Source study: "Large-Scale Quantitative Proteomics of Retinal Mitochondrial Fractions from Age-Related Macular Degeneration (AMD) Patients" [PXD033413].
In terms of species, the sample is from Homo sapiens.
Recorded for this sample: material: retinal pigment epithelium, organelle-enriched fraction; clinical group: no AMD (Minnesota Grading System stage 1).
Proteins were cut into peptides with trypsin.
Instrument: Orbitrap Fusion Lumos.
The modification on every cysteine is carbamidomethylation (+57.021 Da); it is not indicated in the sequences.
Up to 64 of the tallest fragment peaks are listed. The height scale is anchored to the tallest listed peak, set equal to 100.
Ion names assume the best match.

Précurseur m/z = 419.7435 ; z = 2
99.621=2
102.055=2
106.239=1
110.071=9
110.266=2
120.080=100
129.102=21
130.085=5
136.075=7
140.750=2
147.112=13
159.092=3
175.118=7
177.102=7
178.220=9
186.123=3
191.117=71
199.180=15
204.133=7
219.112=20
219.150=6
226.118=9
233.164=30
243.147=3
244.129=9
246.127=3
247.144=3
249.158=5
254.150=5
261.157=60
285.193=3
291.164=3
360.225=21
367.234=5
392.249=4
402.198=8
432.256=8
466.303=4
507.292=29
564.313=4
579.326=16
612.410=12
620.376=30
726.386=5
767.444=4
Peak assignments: imm. F at 120.080 | a2 at 191.117 | y2 at 261.157 | y5 at 620.376 | y4 at 507.292 | y3 at 360.225 | y1-H2O at 129.102 | b2 at 219.112 | y1 at 147.112 | y2-NH3 at 244.129 | FV-CO internal at 219.150 | y4 2+ at 254.150 | y1-NH3 at 130.085 | y6 at 767.444 | y2-H2O at 243.147 | FV internal at 247.144
Likeliest peptide: AFLFVNK - very high, 99%
Calculated monoisotopic mass: 837.4749 Da; Share of listed intensity explained: 67%; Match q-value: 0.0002; Source protein: Spartin (SPART, Q8N0X7); Location: 23-29; Species: Homo sapiens; Order not shown by the fragments: none